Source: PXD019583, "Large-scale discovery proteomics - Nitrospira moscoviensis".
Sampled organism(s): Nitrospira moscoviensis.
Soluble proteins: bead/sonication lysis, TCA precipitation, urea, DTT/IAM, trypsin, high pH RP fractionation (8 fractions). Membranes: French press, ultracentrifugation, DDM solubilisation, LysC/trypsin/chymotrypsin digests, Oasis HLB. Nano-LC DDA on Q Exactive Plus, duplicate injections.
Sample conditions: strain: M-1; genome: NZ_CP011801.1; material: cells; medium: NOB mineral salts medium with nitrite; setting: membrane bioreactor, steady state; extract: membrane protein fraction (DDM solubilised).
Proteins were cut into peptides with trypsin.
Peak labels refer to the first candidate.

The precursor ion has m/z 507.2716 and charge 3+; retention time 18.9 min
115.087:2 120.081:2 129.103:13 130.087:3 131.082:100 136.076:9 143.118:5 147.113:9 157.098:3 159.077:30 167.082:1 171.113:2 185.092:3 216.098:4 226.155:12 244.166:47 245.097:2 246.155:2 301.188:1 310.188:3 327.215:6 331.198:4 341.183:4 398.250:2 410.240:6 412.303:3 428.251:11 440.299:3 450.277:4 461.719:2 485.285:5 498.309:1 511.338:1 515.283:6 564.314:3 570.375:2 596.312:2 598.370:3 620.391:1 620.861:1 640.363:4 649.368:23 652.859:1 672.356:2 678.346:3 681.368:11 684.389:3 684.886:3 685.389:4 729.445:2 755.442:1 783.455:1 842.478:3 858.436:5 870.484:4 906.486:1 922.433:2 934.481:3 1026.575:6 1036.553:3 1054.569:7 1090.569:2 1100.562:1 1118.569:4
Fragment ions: 147.113: y1+; 244.166: y2+; 331.198: y3+; 428.251: y4+; 515.283: y5+; 678.346: y6+; 922.433: y8+; 461.719: y8++; 596.312: y10++; 652.859: y11++; 681.368: y12++; 159.077: b2+; 216.098: b3+; 485.285: b5+; 598.370: b6+; 129.103: y1-H2O+; 130.087: y1-NH3+; 226.155: y2-H2O+; 157.098: y3-H2O++; 410.240: y4-H2O+; 858.436: y8-CH4SO+; 564.314: y10-CH4SO++; 620.861: y11-CH4SO++; 649.368: y12-CH4SO++; 672.356: y12-H2O++; 131.082: a2+; 570.375: a6+; 143.118: internal-GI-CO; 167.082: internal-SP-H2O; 171.113: internal-GI; 185.092: internal-SP; 245.097: internal-PM[Oxidation]; 327.215: internal-GIR; 398.250: internal-AGIR; 440.299: internal-GIRI; 136.076: immonium Y
Top hit: SAGIRIPM[Oxidation]YSPSPK
P(correct): 99%
Next best: -
Formula: C67H110N18O20S
Monoisotopic mass: 1518.7864 Da
Explained intensity: 81%
Backbone bonds with an ion: 11 of 13
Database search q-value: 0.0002
Measured neutral mass: 1518.793 Da
Order not fixed by the main ion series: S1-A2, P7-M8